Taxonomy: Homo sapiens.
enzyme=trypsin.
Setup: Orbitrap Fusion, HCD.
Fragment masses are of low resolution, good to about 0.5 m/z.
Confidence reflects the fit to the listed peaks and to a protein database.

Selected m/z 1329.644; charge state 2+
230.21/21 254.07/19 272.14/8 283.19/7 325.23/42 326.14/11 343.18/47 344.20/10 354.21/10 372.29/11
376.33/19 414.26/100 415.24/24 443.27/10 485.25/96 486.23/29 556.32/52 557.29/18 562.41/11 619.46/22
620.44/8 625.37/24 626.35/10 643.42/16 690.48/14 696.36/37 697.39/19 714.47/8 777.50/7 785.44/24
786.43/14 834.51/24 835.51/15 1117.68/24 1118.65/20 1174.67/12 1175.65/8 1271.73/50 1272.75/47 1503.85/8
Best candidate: (ac)-AASAAAASAAAASAASGSPGPGEGSAGGEK(tmt) (almost certain)
Modified residues: acetylation on the N-terminus and a TMT 6/10/11-plex tag on K30 | Chemical formula: C105[13C]4H177N32[15N]O44 | Bond coverage: 17 of 29 | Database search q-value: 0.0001 | Protein: Transcription intermediary factor 1-beta (TRIM28, Q13263) | Protein positions: 2-31 | Taxon: Homo sapiens
Peak identities:
mz,ion
254.07,b3-H2O
272.14,b3
325.23,b4-H2O
343.18,b4
376.33,y1
414.26,b5
415.24,b5 13C
485.25,b6
486.23,b6 13C
556.32,b7
557.29,b7 13C
562.41,y3
619.46,y4
620.44,y4 13C
625.37,b8-H2O
626.35,b8-H2O 13C
643.42,b8
690.48,y5
696.36,b9-H2O
697.39,b9-H2O 13C
714.47,b9
777.50,y6
785.44,b10
786.43,b10 13C
834.51,y7
835.51,y7 13C
1117.68,y10
1118.65,y10 13C
1174.67,y11
1175.65,y11 13C
1271.73,y12
1272.75,y12 13C